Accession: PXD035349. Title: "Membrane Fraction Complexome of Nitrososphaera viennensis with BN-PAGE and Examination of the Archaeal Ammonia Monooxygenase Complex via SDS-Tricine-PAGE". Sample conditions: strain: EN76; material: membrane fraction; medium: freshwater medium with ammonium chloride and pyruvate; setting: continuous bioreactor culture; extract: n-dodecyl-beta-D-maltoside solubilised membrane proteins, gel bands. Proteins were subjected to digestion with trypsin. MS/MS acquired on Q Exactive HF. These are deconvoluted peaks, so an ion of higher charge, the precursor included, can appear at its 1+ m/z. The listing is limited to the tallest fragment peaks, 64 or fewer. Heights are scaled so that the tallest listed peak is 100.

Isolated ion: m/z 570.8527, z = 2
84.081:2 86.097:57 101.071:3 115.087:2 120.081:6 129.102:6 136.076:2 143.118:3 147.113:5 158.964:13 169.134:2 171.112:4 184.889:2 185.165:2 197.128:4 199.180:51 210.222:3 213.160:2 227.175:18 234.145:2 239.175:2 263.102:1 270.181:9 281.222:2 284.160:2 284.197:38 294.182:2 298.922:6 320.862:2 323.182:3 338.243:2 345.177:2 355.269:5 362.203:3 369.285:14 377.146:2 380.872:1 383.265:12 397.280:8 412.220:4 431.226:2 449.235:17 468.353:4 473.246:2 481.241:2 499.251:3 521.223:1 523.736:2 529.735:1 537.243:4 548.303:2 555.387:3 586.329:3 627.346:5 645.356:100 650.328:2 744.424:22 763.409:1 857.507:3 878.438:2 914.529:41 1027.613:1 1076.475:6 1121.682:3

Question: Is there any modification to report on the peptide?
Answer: None to report.

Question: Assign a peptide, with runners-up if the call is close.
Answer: LLGLVPVSQSK
Probability: 0.99

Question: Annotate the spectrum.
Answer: y1+ (147.113), y2+ (234.145), y3+ (362.203), y4+ (449.235), y5+ (548.303), y6+ (645.356), y6++ (323.182), y7+ (744.424), y8+ (857.507), y9+ (914.529), y10+ (1027.613), b2+ (227.175), b3+ (284.197), b4+ (397.280), y1-H2O+ (129.102), y3-NH3+ (345.177), y4-H2O+ (431.226), y6-H2O+ (627.346), a2+ (199.180), a4+ (369.285), internal-LG-CO (143.118), internal-VP-CO (169.134), internal-LG (171.112), internal-LV-CO (185.165), internal-VP (197.128), internal-LV (213.160), internal-GLV (270.181), internal-PVS (284.160), internal-LGLV (383.265), internal-PVSQ (412.220), internal-PVSQS (499.251), immonium K-NH3 (84.081), immonium L/I (86.097), immonium Q (101.071)

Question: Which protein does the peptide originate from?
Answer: Late embryogenesis abundant protein LEA-2 subgroup domain-containing protein (NVIE_028230, A0A060HVL5), residues 141 to 151.

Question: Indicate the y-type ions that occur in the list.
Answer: y1, y2, y3, y4, y5, y6, y7, y8, y9 and y10.

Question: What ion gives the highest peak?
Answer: m/z 645.356 = y6+; the last 6 residues (PVSQSK), charge 1+.

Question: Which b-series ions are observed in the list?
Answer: b2, b3 and b4.